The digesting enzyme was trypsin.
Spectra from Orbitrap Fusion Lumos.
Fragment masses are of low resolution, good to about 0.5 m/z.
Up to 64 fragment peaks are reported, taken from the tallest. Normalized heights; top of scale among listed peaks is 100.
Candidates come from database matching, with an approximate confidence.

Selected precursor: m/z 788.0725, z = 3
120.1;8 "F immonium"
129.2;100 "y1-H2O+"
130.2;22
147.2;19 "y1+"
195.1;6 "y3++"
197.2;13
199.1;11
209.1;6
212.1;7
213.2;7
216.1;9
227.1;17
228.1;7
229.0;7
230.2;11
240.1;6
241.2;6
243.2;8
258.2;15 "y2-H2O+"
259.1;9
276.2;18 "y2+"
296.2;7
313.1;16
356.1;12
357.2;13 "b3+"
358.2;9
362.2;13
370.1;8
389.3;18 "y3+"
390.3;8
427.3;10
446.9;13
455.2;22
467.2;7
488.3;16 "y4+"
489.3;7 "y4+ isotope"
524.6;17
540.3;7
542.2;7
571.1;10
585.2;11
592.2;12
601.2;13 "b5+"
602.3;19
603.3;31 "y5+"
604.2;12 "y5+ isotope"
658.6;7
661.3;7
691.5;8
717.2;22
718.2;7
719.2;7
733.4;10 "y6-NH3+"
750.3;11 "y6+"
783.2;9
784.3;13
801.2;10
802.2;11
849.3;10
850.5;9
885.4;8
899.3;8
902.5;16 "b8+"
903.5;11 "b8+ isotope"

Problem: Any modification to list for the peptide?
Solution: None.

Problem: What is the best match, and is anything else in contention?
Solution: KLDEDSLTKQPEEVFDVLEK, confident

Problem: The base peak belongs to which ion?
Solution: m/z: 129.2 | Ion: y1-H2O+ | Description: the last residue (K), charge 1+ after loss of water

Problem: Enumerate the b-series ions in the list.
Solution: b3, b5 and b8.

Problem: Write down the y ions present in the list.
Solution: y1, y2, y3, y4, y5 and y6.

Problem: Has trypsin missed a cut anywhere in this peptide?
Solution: Missed cleavage count: 2; located after K1 and K9.